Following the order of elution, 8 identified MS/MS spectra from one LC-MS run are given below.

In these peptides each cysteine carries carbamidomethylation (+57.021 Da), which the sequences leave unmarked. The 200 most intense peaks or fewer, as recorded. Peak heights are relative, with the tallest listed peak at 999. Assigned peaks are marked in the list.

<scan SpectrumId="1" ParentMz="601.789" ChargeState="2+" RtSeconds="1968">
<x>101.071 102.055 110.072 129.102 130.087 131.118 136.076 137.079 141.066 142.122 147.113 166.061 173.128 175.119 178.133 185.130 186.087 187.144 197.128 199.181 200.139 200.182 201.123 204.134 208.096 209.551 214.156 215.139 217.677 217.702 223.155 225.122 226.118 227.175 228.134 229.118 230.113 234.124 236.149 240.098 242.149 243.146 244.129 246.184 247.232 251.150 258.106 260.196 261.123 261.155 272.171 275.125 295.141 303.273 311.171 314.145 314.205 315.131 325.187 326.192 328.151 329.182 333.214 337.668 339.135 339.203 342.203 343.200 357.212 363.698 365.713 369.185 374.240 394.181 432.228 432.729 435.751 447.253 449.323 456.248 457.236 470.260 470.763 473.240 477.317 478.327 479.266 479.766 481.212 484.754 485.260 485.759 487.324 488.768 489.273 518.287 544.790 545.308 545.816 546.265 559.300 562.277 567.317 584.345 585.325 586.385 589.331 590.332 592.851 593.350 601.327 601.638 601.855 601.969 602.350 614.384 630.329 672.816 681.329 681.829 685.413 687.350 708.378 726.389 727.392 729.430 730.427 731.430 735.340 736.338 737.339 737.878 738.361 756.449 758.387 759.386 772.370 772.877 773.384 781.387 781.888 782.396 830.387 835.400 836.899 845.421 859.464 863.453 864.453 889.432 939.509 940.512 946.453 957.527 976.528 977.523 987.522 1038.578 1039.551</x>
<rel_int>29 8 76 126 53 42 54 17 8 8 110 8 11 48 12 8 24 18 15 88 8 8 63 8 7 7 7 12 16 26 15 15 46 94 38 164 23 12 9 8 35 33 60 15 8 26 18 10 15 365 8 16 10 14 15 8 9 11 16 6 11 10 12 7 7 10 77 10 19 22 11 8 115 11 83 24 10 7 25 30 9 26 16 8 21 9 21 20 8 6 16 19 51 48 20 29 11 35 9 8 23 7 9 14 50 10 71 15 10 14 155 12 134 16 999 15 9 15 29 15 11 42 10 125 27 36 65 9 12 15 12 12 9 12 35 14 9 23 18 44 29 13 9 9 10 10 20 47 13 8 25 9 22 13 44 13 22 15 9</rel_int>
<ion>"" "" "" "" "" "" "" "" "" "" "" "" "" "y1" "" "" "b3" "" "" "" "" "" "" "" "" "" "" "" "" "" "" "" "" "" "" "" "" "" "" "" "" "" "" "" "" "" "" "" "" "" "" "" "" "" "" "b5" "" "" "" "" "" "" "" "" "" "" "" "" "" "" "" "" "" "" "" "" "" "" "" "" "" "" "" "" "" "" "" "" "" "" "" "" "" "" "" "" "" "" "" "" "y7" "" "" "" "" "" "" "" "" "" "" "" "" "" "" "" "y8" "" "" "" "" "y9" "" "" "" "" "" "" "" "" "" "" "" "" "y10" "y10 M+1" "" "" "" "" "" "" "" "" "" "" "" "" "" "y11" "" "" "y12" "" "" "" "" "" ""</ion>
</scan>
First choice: GGAAGMAGAGAGAGAR
Probability: 0.90
From protein: Mitochondrial carrier homolog 1 (MTCH1, Q9NZJ7) | Species: Homo sapiens | Order not shown by the fragments: G1-A3, G10-A15
Looks chimeric with: ILLHHAANSVK, charge 2, m/z 601.85; its peaks: 147.11 [y1] | 227.18 [b2] | 246.18 [y2] | 333.21 [y3] | 447.25 [y4] | 477.32 [b4] | 589.33 [y6] | 685.41 [b6] | 726.39 [y7] | 756.45 [b7] | 863.45 [y8] | 957.53 [b9] | 976.53 [y9]

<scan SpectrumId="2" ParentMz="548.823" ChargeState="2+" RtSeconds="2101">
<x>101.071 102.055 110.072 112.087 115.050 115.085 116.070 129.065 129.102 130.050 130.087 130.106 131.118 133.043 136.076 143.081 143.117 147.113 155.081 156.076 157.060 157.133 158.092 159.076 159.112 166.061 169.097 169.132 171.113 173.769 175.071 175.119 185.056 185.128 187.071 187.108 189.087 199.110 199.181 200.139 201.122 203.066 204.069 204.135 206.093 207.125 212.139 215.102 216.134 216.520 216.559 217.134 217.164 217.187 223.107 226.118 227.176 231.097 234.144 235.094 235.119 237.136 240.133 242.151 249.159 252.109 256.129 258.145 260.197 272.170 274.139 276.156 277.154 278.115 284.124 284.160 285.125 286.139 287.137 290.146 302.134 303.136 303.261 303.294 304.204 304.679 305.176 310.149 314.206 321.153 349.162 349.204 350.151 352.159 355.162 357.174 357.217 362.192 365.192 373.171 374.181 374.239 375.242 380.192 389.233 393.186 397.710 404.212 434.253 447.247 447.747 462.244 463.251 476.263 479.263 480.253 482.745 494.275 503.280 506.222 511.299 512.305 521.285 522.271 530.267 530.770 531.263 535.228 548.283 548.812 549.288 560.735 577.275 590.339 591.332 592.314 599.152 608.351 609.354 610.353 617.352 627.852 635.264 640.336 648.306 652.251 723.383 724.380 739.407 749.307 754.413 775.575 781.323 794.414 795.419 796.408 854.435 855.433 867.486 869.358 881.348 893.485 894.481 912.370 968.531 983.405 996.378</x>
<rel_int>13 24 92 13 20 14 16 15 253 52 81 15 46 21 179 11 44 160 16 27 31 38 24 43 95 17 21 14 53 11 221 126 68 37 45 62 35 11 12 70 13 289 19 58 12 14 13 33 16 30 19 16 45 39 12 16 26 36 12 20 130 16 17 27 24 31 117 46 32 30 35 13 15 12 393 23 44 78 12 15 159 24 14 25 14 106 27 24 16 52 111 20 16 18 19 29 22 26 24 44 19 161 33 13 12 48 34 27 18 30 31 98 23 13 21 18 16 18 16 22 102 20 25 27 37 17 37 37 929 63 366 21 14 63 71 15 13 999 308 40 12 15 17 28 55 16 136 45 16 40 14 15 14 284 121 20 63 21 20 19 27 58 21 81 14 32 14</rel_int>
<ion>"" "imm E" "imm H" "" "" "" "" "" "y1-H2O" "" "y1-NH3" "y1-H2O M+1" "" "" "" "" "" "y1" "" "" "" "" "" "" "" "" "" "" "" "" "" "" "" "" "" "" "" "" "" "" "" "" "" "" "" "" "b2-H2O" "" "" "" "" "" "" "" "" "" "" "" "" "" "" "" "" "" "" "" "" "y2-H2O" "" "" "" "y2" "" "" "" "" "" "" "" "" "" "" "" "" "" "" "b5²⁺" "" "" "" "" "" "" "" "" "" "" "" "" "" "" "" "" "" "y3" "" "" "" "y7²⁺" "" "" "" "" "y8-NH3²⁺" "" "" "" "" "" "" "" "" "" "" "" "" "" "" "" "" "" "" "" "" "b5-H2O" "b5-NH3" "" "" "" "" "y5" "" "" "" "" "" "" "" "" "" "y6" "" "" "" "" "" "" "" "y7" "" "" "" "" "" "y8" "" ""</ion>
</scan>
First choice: KTLHEVLEK
Probability: 0.90
From protein: Maturin (MTURN, Q8N3F0) | Species: Homo sapiens | Order not shown by the fragments: none
Looks chimeric with: DSVADPHNLK, charge 2, m/z 548.27; its peaks: 203.07 [b2] | 260.20 [y2] | 302.13 [b3] | 373.17 [b4] | 374.24 [y3] | 511.30 [y4] | 608.35 [y5] | 723.38 [y6] | 794.41 [y7] | 893.49 [y8]

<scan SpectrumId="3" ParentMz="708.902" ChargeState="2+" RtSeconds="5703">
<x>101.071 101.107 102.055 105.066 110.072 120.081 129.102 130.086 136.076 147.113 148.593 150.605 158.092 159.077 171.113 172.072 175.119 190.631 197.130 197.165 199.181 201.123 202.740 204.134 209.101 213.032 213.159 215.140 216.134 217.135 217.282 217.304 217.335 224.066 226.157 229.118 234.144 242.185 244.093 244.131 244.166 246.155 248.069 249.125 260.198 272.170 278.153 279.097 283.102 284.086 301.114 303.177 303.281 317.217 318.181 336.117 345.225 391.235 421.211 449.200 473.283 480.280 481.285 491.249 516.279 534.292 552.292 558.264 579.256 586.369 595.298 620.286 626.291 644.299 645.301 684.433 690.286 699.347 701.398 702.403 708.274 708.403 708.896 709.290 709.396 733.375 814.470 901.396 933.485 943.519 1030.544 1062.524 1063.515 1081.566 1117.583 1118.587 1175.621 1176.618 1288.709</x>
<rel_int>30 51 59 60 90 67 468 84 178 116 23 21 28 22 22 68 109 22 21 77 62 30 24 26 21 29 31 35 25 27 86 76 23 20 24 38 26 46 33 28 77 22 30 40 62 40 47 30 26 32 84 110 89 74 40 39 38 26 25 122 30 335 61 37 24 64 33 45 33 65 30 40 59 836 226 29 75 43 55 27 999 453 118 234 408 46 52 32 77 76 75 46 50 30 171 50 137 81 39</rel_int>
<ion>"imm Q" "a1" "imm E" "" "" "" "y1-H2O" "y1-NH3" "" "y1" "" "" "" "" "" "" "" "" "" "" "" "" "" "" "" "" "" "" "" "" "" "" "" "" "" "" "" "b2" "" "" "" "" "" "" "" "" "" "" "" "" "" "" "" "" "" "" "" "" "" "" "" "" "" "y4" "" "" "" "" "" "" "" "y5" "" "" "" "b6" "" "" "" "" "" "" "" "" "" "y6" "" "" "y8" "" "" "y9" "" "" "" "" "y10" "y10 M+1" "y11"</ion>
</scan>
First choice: KIIESIIEESQK
Probability: 0.90
From protein: WD repeat-containing protein 44 (WDR44, Q5JSH3) | Species: Homo sapiens | Order not shown by the fragments: S5-I6, E9-Q11

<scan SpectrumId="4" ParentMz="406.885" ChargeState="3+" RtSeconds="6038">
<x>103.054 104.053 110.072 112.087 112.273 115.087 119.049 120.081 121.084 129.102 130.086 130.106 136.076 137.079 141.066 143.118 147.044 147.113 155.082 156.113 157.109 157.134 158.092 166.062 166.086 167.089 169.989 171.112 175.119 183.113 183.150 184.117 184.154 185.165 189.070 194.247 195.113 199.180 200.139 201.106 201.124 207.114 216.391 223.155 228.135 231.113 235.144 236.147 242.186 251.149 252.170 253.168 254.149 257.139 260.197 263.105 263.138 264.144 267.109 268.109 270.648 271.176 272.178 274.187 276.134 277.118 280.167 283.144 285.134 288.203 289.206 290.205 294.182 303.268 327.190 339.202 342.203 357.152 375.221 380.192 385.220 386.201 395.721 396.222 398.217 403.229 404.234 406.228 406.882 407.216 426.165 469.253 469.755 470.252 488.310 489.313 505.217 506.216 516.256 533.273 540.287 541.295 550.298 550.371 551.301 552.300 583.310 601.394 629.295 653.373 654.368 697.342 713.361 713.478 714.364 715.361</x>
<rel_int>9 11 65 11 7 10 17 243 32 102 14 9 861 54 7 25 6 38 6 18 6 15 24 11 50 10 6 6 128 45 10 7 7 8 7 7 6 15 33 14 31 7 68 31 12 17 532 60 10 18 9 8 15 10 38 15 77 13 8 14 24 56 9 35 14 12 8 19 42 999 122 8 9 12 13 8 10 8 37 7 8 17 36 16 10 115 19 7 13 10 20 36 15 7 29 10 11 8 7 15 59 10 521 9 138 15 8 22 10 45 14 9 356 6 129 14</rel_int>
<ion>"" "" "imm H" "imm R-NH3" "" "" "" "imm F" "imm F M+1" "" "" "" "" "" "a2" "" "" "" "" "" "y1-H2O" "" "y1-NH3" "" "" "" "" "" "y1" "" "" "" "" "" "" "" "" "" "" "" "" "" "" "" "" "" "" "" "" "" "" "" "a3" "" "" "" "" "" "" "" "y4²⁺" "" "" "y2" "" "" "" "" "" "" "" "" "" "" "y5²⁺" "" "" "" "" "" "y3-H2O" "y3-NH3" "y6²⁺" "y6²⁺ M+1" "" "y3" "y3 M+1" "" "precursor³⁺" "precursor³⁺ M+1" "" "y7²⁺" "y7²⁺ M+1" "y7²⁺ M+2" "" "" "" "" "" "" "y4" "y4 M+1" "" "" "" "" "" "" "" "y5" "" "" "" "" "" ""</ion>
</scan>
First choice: (pyro)-QGIFHIHEVR
Probability: 0.99
From protein: Acyl-coenzyme A thioesterase 9, mitochondrial (ACOT9, Q9Y305) | Species: Homo sapiens | Order not shown by the fragments: Q1-I3

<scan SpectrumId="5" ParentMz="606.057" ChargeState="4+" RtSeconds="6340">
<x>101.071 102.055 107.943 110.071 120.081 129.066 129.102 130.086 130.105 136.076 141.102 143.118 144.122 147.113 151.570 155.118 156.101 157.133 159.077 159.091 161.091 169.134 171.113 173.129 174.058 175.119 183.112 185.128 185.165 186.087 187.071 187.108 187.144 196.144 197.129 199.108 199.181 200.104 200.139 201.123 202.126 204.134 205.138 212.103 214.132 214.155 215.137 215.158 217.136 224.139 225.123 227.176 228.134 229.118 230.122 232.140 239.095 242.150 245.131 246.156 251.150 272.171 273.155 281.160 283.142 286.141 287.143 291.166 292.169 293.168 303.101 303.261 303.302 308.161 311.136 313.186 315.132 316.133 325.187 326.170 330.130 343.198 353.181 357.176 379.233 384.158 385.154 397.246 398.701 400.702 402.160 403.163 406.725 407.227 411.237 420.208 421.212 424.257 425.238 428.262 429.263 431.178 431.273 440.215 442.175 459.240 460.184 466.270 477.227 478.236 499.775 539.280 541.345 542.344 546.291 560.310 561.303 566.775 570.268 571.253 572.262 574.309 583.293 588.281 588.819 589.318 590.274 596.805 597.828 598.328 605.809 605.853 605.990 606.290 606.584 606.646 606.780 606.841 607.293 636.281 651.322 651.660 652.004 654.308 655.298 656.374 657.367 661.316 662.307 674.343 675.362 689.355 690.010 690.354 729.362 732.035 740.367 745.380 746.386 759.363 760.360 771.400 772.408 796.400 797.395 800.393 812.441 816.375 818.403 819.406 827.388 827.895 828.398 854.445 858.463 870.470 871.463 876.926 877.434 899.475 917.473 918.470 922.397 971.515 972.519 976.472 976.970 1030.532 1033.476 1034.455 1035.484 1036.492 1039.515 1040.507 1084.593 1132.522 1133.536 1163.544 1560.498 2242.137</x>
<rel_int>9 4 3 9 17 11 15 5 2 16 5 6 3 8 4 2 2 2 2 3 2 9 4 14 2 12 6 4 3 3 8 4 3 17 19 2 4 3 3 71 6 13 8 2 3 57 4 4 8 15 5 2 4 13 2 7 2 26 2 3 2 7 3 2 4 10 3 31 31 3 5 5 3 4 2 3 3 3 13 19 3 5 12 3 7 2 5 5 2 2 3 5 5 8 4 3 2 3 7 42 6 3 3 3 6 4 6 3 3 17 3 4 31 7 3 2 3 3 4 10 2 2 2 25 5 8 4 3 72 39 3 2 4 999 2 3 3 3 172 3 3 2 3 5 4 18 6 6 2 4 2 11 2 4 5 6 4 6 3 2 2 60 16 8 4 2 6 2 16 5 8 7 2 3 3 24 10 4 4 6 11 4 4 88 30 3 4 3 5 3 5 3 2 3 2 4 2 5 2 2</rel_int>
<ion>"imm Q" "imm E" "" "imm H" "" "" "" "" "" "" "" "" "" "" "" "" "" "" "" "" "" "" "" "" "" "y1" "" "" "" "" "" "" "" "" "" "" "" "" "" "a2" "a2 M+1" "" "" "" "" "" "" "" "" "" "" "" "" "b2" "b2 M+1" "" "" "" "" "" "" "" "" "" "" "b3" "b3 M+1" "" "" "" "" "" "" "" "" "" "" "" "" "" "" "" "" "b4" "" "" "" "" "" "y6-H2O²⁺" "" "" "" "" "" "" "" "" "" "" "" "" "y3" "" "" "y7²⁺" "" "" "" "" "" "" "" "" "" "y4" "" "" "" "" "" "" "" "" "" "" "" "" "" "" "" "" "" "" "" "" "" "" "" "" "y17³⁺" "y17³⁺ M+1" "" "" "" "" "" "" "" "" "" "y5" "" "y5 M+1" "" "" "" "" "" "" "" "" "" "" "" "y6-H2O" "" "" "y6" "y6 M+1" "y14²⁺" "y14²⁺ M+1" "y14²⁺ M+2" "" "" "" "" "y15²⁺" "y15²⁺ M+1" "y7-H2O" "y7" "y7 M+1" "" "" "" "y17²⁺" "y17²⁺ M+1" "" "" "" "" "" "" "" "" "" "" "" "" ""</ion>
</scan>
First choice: DLGALAQVHAENGDIVEEEQKR
Probability: 0.90
From protein: Dihydropyrimidinase-related protein 4 (DPYSL4, O14531) | Species: Homo sapiens | Order not shown by the fragments: D1-L2, A6-Q7, H9-I15, Q20-K21

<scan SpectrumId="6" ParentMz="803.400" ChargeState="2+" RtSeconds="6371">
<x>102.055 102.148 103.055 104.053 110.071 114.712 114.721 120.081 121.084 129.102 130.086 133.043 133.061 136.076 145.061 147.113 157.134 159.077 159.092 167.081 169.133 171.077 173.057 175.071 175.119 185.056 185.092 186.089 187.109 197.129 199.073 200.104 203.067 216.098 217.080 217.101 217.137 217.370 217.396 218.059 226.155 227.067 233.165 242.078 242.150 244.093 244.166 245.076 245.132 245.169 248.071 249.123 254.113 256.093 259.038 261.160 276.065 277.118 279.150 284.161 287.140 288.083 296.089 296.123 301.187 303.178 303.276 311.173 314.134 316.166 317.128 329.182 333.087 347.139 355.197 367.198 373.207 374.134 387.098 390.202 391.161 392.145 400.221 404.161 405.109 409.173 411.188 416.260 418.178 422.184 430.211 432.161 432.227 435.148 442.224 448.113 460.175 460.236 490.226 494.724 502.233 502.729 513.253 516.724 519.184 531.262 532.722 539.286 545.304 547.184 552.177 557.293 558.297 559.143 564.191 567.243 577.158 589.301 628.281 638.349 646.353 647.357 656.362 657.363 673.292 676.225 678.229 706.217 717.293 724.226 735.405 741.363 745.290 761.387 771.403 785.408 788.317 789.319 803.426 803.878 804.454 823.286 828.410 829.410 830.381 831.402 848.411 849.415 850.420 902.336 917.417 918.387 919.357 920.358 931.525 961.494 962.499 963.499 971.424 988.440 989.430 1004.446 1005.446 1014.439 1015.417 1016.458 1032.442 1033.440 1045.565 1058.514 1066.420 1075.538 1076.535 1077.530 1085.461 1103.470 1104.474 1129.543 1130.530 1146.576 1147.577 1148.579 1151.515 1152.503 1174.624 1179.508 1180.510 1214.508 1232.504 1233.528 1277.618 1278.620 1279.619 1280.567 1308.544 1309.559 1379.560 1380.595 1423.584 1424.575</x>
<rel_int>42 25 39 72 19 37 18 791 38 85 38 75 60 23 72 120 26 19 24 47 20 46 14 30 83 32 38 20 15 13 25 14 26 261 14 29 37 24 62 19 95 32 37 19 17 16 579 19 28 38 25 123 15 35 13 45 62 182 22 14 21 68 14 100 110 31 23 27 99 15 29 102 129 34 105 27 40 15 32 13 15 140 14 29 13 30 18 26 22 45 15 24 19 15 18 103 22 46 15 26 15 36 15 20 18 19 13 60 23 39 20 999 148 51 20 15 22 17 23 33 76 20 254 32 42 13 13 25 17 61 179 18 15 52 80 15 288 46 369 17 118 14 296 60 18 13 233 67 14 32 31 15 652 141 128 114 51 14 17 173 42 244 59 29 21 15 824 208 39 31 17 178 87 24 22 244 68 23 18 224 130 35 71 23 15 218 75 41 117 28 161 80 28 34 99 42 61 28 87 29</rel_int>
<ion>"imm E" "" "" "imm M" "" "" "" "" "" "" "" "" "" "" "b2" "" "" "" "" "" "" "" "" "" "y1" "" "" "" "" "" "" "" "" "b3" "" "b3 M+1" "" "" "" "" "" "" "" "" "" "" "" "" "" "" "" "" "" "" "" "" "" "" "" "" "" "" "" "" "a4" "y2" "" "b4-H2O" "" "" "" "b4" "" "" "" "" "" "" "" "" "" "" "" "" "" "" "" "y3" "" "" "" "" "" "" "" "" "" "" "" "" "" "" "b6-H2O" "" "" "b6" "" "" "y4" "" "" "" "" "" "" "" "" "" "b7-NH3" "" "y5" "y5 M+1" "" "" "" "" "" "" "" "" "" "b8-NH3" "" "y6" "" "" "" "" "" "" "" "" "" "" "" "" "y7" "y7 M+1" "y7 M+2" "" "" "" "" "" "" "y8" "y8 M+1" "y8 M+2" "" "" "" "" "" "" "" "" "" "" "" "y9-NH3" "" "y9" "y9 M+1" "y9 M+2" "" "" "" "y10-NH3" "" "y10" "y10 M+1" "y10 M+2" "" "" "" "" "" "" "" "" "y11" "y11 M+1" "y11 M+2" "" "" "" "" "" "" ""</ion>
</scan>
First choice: SGAIMANLSDTEIQR
Probability: 0.99
From protein: Liprin-alpha-3 (PPFIA3, O75145) | Species: Homo sapiens | Order not shown by the fragments: S1-G2
Looks chimeric with: DSAQRDDMIFEDCGDVPSEPK, charge 3, m/z 804.34; its peaks: 147.11 [y1] | 203.07 [b2] | 244.17 [y2] | 373.21 [y3] | 557.29 [y5] | 656.36 [y6] | 673.29 [b6] | 788.32 [b7] | 828.41 [y8] | 919.36 [b8] | 988.44 [y9] | 1032.44 [b9] | 1103.47 [y10] | 1179.51 [b10] | 1232.50 [y11] | 1308.54 [b11] | 1423.58 [b12]

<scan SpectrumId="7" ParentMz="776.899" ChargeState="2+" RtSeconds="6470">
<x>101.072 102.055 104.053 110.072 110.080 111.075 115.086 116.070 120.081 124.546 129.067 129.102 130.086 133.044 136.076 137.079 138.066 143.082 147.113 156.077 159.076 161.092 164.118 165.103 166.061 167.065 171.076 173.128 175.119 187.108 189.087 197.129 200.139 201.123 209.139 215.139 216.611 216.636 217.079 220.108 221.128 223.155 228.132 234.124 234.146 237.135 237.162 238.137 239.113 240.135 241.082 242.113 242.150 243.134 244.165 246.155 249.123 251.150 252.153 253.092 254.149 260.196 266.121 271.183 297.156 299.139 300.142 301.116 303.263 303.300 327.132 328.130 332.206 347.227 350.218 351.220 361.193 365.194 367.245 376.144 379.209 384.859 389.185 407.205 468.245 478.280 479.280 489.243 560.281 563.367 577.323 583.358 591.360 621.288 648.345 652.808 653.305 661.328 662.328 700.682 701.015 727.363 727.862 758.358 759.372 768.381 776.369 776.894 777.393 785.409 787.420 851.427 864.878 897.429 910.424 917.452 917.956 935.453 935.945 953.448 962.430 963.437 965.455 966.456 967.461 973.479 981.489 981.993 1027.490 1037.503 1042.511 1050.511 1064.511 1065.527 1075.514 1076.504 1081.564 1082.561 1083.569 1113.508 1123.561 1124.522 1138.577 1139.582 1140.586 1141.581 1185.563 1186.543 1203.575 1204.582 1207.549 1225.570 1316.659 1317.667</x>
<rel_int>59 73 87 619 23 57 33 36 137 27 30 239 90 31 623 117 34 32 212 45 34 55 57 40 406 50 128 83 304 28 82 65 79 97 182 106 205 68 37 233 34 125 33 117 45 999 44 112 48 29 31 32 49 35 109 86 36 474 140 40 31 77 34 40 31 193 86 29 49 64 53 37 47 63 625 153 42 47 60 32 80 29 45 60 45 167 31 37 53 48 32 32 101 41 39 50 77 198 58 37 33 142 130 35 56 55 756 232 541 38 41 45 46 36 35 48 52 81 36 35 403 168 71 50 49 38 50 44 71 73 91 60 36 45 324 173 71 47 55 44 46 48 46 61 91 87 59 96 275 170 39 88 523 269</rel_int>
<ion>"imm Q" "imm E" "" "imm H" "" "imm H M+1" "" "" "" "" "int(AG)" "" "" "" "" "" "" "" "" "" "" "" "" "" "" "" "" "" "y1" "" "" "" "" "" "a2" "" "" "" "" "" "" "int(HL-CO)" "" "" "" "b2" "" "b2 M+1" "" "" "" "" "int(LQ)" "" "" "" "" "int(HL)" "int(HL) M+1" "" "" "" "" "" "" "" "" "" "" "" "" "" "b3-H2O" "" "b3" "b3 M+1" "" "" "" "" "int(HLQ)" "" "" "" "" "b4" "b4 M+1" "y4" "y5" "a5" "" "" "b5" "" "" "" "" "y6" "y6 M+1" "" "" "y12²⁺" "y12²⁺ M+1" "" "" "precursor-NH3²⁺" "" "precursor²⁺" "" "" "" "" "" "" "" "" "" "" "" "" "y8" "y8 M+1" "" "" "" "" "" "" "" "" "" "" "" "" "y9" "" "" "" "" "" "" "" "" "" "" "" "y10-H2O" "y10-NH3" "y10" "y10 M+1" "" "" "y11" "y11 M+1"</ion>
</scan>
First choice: VHLQLWDTAGQER
Probability: 0.99
From protein: Ras-related protein Rab-27B (RAB27B, O00194) | Species: Homo sapiens | Order not shown by the fragments: W6-D7, G10-E12

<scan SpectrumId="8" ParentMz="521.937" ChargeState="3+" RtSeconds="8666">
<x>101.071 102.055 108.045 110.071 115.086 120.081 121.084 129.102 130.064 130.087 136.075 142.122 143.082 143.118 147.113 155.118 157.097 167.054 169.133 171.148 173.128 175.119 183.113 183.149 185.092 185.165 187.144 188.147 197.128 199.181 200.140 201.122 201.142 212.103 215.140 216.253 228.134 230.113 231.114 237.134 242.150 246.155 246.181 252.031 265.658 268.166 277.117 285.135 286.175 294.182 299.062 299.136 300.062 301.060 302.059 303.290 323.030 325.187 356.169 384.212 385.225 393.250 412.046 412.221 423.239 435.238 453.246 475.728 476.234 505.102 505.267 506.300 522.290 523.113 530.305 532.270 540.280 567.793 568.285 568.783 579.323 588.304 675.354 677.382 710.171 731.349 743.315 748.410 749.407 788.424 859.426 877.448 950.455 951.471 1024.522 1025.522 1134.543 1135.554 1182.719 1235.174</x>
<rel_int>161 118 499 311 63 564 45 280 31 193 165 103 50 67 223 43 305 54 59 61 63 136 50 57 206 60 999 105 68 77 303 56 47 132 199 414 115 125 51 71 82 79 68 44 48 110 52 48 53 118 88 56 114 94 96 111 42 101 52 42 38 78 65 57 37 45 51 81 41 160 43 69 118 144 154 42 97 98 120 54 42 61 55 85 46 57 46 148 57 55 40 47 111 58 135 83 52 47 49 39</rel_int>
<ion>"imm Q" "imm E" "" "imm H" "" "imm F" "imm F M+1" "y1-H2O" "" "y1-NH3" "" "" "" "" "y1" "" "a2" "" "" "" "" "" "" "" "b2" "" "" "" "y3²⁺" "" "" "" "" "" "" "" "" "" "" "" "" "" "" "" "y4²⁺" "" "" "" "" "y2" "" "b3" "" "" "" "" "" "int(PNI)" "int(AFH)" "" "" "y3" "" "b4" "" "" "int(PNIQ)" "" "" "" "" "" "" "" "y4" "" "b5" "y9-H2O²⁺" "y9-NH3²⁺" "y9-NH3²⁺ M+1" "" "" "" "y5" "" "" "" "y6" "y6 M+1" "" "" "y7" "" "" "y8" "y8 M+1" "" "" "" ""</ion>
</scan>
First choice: SPNIQFEAFHVFK
Probability: 0.99
From protein: Calcium-binding protein 39-like (CAB39L, Q9H9S4) | Species: Homo sapiens | Order not shown by the fragments: S1-P2

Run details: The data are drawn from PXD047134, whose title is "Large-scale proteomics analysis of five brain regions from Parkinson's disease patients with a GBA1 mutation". Biological source: Homo sapiens. Non-targeted proteomics of post-mortem brain tissue from Parkinson's disease patients with a GBA1 mutation, idiopathic Parkinson's disease patients and matched controls. The study asks how protein levels and pathways differ between these groups across five brain regions. Sample details: material: brain tissue; clinical group: control. The peptides result from digestion with trypsin. MS/MS on Q Exactive HF, fragmentation by HCD.